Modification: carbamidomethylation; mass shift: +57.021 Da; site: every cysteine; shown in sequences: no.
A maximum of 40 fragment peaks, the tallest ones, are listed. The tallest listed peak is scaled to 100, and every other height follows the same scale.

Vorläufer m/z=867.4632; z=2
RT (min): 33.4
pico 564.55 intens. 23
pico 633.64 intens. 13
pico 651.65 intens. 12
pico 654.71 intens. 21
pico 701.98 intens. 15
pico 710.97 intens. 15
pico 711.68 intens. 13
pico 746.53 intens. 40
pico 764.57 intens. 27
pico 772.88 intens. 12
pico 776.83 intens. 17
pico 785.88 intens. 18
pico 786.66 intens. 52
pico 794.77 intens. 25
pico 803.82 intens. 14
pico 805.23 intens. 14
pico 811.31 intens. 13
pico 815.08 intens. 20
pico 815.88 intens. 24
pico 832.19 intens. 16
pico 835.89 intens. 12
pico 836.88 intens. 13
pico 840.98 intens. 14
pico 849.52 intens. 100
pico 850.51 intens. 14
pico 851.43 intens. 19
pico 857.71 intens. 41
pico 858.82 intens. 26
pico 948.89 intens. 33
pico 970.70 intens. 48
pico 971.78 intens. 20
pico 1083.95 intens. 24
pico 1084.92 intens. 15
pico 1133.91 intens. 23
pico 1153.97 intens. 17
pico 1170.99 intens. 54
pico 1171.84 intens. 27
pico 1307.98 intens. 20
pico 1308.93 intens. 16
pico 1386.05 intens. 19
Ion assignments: y7 (786.66); y8 (857.71); y9 (970.70); y10 (1083.95); y11 (1170.99); y12 (1307.98); y12++ (654.71); y15++ (811.31); b5 (564.55); b6 (651.65); b7 (764.57); b9 (948.89); b11 (1133.91); b13 (1386.05); b6-H2O (633.64); b7-H2O (746.53); y9 M+1 (971.78); y10 M+1 (1084.92); y11 M+1 (1171.84); y12 M+1 (1308.93)
Rank 1: IAELHSILAGQHDTTK
Confidence in the match: 99%
Lower-ranked matches: none found
Modifications: none | Formula: C75H124N22O25 | Calculated monoisotopic mass: 1732.9108 Da | Precursor error: +0.6 ppm | Explained intensity: 56% | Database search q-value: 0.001 | From protein: Lipoprotein B (lppB, Q647J0)

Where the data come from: Organisms in this study: Mycoplasmoides genitalium G37 and Mycoplasma mycoides subsp. capri str. GM12. The study tests whether the surface protein hexosylation system, which uses hexoses cleaved from exogenous oligosaccharides, is conserved in minimal-genome mycoplasmas, including the synthetic minimal bacterium JCVI-Syn3A. Membrane-enriched proteins were digested and analysed by LC-MS/MS to find hexosylated peptides and sites. The sample: strain: JCVI-Syn3A; material: membrane-enriched cell fraction; genotype: synthetic minimal genome; medium: SP4 medium with 3 mg/mL maltose; time: stationary phase; extract: trypsin/Lys-C digest, C18 cleanup. Digest: trypsin. The instrument was LTQ Orbitrap Velos Pro. MS2 resolution: low (0.5 m/z tolerance).